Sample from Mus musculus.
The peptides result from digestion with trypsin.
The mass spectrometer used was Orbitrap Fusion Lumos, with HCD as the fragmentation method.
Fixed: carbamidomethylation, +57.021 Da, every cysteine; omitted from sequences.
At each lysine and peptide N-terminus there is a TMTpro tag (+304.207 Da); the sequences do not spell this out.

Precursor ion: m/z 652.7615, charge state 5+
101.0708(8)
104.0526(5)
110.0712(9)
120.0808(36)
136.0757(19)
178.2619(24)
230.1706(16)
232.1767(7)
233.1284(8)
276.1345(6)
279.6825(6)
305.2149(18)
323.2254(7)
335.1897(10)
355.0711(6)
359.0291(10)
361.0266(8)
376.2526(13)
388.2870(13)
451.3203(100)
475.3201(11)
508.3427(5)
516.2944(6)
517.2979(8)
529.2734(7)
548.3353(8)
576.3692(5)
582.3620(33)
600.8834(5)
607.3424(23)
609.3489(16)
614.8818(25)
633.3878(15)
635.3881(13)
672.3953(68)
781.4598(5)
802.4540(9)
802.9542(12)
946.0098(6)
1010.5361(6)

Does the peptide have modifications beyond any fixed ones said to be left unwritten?
None to report.

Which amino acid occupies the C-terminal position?
The residue is lysine (K).

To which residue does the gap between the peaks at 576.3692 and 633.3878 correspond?
The match is glycine (G): gap 57.0186, residue mass 57.0215.

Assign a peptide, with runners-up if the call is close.
AVTGYKDPYTGEQISLFQAMK
Probability correct: 99%
Competing matches: none in contention

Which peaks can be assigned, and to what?
y1 (451.3203), b7++ (672.3953), immonium F (120.0808), y2 (582.3620), b6++ (614.8818), immonium Y (136.0757), whole tag (305.2149), b4 (633.3878), y3-H2O (635.3881), b1 (376.2526), b9++ 13C (802.9542), b2 (475.3201), b9++ (802.4540), int KD (548.3353), immonium Q (101.0708), int FQ (276.1345), b12++ (946.0098), immonium M (104.0526), y4 (781.4598), b3 (576.3692)

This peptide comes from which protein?
Plectin (Plec, Q9QXS1), residues 2917 to 2937.

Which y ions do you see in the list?
y1, y2 and y4.